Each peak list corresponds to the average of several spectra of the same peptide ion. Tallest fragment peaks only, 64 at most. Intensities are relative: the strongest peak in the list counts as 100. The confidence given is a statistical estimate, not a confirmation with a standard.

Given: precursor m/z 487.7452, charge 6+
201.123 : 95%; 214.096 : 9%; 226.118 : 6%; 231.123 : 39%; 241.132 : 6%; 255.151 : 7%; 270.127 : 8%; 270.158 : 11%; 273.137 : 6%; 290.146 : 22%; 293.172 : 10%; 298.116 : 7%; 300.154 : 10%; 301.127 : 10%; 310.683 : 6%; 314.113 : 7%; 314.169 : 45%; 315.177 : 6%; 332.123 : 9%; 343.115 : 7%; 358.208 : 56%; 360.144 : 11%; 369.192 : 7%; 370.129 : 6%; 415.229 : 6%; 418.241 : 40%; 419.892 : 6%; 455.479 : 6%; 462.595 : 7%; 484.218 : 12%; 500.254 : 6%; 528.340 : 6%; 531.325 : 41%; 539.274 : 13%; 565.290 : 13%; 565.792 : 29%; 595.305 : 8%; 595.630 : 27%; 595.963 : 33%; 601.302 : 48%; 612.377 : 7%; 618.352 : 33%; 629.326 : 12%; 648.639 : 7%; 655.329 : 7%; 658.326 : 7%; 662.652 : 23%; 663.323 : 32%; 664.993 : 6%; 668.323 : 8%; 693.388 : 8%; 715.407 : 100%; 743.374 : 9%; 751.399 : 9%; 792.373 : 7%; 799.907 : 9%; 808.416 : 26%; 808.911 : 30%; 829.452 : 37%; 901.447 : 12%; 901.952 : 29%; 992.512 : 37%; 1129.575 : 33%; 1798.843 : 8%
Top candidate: ALEWLADIWWDDKKHYNPSLKDR, carrying a sodium ion in place of a proton (+21.982 Da) at an undetermined site, probability 0.99
Explained peaks:
201.123 : 95% <int SL>; 214.096 : 9% <?>; 226.118 : 6% <?>; 231.123 : 39% <?>; 241.132 : 6% <?>; 255.151 : 7% <?>; 270.127 : 8% <?>; 270.158 : 11% <?>; 273.137 : 6% <int HY-CO>; 290.146 : 22% <y2>; 293.172 : 10% <?>; 298.116 : 7% <?>; 300.154 : 10% <int LAD>; 301.127 : 10% <int HY>; 310.683 : 6% <?>; 314.113 : 7% <?>; 314.169 : 45% <?>; 315.177 : 6% <?>; 332.123 : 9% <?>; 343.115 : 7% <?>; 358.208 : 56% <y6++>; 360.144 : 11% <?>; 369.192 : 7% <?>; 370.129 : 6% <?>; 415.229 : 6% <y7++>; 418.241 : 40% <y3>; 419.892 : 6% <y10+++>; 455.479 : 6% <?>; 462.595 : 7% <y11+++>; 484.218 : 12% <?>; 500.254 : 6% <?>; 528.340 : 6% <?>; 531.325 : 41% <y4>; 539.274 : 13% <y13+++>; 565.290 : 13% <y9++>; 565.792 : 29% <?>; 595.305 : 8% <?>; 595.630 : 27% <?>; 595.963 : 33% <?>; 601.302 : 48% <y14+++>; 612.377 : 7% <?>; 618.352 : 33% <y5>; 629.326 : 12% <y10++>; 648.639 : 7% <?>; 655.329 : 7% <?>; 658.326 : 7% <?>; 662.652 : 23% <?>; 663.323 : 32% <y15+++>; 664.993 : 6% <?>; 668.323 : 8% <?>; 693.388 : 8% <y11++>; 715.407 : 100% <y6>; 743.374 : 9% <?>; 751.399 : 9% <?>; 792.373 : 7% <?>; 799.907 : 9% <y13-NH3++>; 808.416 : 26% <y13++>; 808.911 : 30% <y13++ M+1>; 829.452 : 37% <y7>; 901.447 : 12% <y14++>; 901.952 : 29% <?>; 992.512 : 37% <y8>; 1129.575 : 33% <y9>; 1798.843 : 8% <?>

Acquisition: Fragment ions were generated by HCD.